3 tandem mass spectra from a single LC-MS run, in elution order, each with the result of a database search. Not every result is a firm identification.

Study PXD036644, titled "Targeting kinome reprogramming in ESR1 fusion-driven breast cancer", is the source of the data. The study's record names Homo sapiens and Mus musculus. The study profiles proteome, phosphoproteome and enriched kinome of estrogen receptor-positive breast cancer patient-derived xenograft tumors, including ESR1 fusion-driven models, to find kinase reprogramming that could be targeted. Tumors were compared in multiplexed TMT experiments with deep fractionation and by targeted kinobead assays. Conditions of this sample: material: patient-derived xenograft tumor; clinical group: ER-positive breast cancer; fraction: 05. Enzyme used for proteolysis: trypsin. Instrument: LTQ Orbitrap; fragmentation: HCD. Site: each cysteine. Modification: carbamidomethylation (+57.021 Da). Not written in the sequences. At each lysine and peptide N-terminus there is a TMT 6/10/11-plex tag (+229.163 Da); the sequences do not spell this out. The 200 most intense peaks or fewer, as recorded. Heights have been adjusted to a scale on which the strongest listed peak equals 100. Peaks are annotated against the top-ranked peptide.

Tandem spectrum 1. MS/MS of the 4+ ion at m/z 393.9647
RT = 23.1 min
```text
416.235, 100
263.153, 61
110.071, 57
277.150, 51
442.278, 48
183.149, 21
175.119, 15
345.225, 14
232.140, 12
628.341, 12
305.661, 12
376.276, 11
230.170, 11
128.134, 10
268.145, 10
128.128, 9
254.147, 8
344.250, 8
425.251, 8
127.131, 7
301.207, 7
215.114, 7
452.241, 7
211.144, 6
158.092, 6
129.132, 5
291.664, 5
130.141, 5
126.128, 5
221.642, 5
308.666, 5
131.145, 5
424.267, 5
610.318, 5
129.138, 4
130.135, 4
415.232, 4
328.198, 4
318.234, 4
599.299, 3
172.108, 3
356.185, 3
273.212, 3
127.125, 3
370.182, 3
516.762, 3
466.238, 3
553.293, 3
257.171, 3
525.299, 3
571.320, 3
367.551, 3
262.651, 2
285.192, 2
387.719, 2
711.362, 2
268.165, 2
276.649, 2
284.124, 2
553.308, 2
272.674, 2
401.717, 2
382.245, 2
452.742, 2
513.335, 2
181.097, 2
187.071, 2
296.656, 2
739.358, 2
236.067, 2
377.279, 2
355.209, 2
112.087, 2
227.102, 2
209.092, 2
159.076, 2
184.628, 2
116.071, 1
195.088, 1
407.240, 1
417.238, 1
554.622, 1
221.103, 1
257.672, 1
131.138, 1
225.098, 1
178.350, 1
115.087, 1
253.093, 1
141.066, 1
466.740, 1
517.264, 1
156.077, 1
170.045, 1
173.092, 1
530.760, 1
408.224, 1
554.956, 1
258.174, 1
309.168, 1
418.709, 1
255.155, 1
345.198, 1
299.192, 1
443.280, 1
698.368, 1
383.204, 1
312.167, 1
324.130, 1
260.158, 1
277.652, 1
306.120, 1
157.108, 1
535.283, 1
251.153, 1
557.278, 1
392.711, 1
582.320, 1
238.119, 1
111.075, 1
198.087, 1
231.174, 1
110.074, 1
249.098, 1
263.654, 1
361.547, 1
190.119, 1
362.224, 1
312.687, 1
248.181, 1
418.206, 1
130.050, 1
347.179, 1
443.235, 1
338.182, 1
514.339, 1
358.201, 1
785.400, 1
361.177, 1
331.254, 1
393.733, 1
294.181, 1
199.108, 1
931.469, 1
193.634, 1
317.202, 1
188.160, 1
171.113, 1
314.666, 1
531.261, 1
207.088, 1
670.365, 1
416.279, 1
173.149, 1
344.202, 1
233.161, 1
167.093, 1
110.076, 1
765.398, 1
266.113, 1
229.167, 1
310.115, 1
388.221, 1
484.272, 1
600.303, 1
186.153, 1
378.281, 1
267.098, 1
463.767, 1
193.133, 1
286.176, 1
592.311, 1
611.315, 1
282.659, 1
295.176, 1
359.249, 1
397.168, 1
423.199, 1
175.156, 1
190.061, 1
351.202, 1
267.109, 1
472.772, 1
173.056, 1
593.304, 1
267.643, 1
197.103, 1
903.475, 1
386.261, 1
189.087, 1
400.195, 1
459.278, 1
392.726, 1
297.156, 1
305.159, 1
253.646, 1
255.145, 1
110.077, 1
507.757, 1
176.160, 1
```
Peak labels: y1 +K 376.28; y2 +H 513.34; y2(2+) 257.17; b1 +D 345.20; b2(2+) +R 251.15; b3(2+) +D 308.67; b4(2+) +V 358.20; b5(2+) +S 401.72; b6 +E 931.47; b6(2+) 466.24; b7(2+) +E 530.76; y1-NH3 359.25; y3-H2O(2+) 312.69; b2-NH3 484.27; b4-NH3 698.37; b5-NH3 785.40; a1 317.20; a6 903.48; imm(H) 110.07; imm(R-NH3) 112.09; cleaved tag 230.17; reporter ion 126.13; reporter ion 127.13; reporter ion 127.13; reporter ion 128.13; reporter ion 128.13; reporter ion 129.13; reporter ion 129.14; reporter ion 130.14; reporter ion 130.14; reporter ion 131.14; reporter ion 131.15; cleaved tag+i 231.17; y2(2+)+i 257.67; b3(2+)+i 309.17; y1+i 377.28; y1+2i 378.28; b6(2+)+i 466.74; y2+i 514.34; b7(2+)+i 531.26
Peptide call: DRDVSEEHK
How sure: uncertain, 60%
Could also be: AGMPGSSGLGSPLGR (outside chance, 20%); none of these (outside chance, 20%)
The fragments do not clearly separate these candidates.
Neutral mass: 1571.830 Da

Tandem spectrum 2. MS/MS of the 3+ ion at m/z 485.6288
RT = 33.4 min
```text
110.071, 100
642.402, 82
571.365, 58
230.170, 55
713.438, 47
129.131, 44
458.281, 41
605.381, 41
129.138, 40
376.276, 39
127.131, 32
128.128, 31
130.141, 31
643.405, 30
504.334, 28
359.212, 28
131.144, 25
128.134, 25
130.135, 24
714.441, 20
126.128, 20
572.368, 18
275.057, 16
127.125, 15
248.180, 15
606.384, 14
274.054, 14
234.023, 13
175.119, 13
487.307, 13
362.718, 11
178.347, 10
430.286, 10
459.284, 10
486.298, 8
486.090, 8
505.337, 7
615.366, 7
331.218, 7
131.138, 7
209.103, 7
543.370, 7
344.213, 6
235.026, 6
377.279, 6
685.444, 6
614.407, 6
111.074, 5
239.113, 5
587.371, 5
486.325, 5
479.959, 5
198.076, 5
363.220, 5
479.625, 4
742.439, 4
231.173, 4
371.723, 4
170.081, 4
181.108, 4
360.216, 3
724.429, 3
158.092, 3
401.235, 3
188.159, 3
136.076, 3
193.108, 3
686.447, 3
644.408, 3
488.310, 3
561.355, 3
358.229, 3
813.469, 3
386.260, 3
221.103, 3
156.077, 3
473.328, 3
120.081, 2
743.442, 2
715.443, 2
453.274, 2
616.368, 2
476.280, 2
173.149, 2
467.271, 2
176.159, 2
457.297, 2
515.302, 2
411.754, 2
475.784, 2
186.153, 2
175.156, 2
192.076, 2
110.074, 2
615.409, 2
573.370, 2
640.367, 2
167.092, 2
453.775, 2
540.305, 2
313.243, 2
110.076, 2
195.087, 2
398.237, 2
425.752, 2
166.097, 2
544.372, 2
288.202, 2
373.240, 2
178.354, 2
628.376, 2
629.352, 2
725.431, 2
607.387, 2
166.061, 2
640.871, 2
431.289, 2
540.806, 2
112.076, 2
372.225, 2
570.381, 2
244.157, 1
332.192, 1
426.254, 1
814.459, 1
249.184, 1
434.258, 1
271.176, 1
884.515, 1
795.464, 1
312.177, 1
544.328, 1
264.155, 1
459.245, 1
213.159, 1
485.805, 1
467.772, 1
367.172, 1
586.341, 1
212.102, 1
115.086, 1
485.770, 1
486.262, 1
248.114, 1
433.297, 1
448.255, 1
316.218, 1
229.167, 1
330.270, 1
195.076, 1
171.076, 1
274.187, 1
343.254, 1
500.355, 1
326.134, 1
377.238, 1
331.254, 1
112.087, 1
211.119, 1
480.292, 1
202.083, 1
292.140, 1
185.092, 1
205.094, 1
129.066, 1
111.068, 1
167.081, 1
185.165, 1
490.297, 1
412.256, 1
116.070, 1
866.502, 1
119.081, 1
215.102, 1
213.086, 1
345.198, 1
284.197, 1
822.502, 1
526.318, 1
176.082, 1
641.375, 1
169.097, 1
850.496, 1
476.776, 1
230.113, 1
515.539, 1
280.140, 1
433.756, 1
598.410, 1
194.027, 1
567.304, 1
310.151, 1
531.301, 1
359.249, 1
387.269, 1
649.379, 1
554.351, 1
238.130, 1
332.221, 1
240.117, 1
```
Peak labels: y1 +K 376.28; y2 +Q 504.33; y3 +T 605.38; y4 +H 742.44; y4(2+) 371.72; y5 +A 813.47; y6 +A 884.52; b1 +E 359.21; b2 +V 458.28; b3 +L 571.37; b4 +A 642.40; b5 +A 713.44; b6 +H 850.50; b6(2+) 425.75; b7(2+) +T 476.28; b8(2+) +Q 540.31; y1-NH3 359.25; y2-H2O 486.33; y2-NH3 487.31; y2-NH3(2+) 244.16; y3-H2O 587.37; y4-H2O 724.43; y4-H2O(2+) 362.72; y5-H2O 795.46; y5-H2O(2+) 398.24; y6-H2O 866.50; y6-H2O(2+) 433.76; y7-H2O(2+) 490.30; b7-H2O(2+) 467.27; b8-H2O(2+) 531.30; a1 331.22; a2 430.29; a3 543.37; a4 614.41; a5 685.44; a6 822.50; precursor-H2O(3+) 479.63; int. AH-CO 181.11; int. VL-CO 185.17; int. AH 209.10; int. HT-CO 211.12; int. TQ-H2O 212.10; int. VL 213.16; int. HT-H2O 221.10; int. TQ 230.11; int. HT 239.11; int. AAH 280.14; int. VLA 284.20; int. AHT-H2O 292.14; int. AHT 310.15; int. HTQ 367.17; imm(H) 110.07; cleaved tag 230.17; reporter ion 126.13; reporter ion 127.13; reporter ion 127.13; reporter ion 128.13; reporter ion 128.13; reporter ion 129.13; reporter ion 129.14; reporter ion 130.14; reporter ion 130.14; reporter ion 131.14; reporter ion 131.14; cleaved tag+i 231.17; int. HT+i 240.12; a1+i 332.22; b1+i 360.22; y4-H2O(2+)+i 363.22; y4(2+)+i 372.23; y1+i 377.28; b6(2+)+i 426.25; a2+i 431.29; b2+i 459.28; b7-H2O(2+)+i 467.77; precursor-H2O(3+)+i 479.96; precursor-H2O(3+)+2i 480.29; y2-NH3+i 488.31; y2+i 505.34; b8(2+)+i 540.81; a3+i 544.37; b3+i 572.37; b3+2i 573.37; y3+i 606.38; y3+2i 607.39; a4+i 615.41; b4+i 643.41; b4+2i 644.41; a5+i 686.45; b5+i 714.44; b5+2i 715.44; y4-H2O+i 725.43; y4+i 743.44
Peptide call: EVLAAHTQK
How sure: secure, 99%
Neutral mass: 1453.865 Da

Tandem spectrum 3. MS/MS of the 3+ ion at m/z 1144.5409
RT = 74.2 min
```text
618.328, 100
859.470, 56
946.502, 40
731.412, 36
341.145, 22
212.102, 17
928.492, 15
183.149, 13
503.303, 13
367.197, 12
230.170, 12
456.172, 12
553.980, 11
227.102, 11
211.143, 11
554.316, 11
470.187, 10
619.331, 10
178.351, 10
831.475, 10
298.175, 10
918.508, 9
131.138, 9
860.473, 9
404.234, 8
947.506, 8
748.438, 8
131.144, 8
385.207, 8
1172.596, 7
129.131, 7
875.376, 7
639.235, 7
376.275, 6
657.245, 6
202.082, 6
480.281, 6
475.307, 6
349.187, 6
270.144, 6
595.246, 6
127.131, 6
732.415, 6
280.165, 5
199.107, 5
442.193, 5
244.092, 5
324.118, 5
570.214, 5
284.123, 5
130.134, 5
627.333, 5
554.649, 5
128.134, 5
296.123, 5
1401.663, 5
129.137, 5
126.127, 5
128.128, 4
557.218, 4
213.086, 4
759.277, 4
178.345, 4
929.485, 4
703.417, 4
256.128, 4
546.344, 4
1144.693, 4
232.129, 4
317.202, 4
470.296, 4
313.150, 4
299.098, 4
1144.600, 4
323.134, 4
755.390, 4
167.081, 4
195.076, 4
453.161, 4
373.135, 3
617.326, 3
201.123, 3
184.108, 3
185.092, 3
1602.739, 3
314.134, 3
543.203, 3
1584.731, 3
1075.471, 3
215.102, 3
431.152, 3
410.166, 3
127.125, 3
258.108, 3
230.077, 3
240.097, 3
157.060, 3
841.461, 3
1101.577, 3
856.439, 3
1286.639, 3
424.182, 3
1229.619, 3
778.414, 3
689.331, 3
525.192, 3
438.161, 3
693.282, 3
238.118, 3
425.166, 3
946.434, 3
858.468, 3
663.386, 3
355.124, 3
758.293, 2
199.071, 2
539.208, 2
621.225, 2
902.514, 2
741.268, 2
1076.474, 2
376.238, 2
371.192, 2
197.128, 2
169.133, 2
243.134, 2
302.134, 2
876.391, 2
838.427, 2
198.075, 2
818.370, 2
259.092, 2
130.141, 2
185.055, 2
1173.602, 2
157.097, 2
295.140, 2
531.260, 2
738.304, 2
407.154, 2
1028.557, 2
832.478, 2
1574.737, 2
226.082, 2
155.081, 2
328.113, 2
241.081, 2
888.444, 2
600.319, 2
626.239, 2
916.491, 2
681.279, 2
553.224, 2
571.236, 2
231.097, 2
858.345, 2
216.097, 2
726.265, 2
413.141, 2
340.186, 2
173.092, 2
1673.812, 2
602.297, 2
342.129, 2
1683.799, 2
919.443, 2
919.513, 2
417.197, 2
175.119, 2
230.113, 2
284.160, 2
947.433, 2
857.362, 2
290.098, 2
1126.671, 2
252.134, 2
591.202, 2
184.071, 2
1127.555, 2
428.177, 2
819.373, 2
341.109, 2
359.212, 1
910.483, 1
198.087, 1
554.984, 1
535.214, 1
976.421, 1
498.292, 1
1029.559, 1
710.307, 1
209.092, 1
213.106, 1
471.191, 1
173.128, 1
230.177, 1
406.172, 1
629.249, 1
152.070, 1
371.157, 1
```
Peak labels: y2 +NV 232.13; y8 875.38; y9 +T 976.42; b1 +S 317.20; b2 +S 404.23; b3 +V 503.30; b4 +D 618.33; b5 +I 731.41; b6 +Q 859.47; b7 +S 946.50; b9 +PE 1172.60; b10 +G 1229.62; b11 +G 1286.64; b12 +D 1401.66; b14 +NS 1602.74; y2-NH3 215.10; y3-NH3 302.13; y8-H2O 857.36; y8-NH3 858.35; b4-H2O 600.32; b6-H2O 841.46; b7-H2O 928.49; b14-H2O 1584.73; b15-H2O 1683.80; a2 376.24; a3 475.31; a5 703.42; a6 831.48; a7 918.51; a9 1144.60; a14 1574.74; int. SP-CO 157.10; int. SP-H2O 167.08; int. VP-CO 169.13; int. LS-CO 173.13; int. PL-CO 183.15; int. NS-H2O 184.07; int. PN-CO 184.11; int. SP 185.09; int. VP 197.13; int. QS-H2O 198.09; int. TP 199.11; int. LS 201.12; int. NS 202.08; int. PE-H2O 209.09; int. PL 211.14; int. PN 212.10; int. QS 216.10; int. NE-H2O 226.08; int. PE 227.10; int. DN 230.08; int. QT 230.11; int. EE-CO 231.10; int. EQ-H2O 240.10; int. EE-H2O 241.08; int. IE 243.13; int. NE 244.09; int. EQ 258.11; int. EE 259.09; int. PLS-H2O 280.17; int. PEG 284.12; int. SVP 284.16; int. QSP-H2O 295.14; int. SPE-H2O 296.12; int. PLS 298.18; int. QSP 313.15; int. SPE 314.13; int. PNE-H2O 323.13; int. PNE 341.15; int. NEE-H2O 355.12; int. SPEG 371.16; int. IEQ 371.19; int. NEE 373.14; int. PLSS 385.21; int. SSIE 417.20; int. QSPE 442.19; int. PEGGD 456.17; int. PNEE 470.19; int. PLSSI 498.29; int. PNEES 557.22; int. PEGGDN 570.21; int. PLSSIE 627.33; cleaved tag 230.17; reporter ion 126.13; reporter ion 127.13; reporter ion 127.13; reporter ion 128.13; reporter ion 128.13; reporter ion 129.13; reporter ion 129.14; reporter ion 130.13; reporter ion 130.14; reporter ion 131.14; reporter ion 131.14; int. PN+i 213.11; int. PNEE+i 471.19; b4+i 619.33; b5+i 732.42; a6+i 832.48; b6+i 860.47; a7+i 919.51; b7+i 947.51; b9+i 1173.60
Peptide call: SSVDIQSPEGGDNSVPLSSIEQTPNEESSNV
How sure: probable, 90%
Neutral mass: 3430.601 Da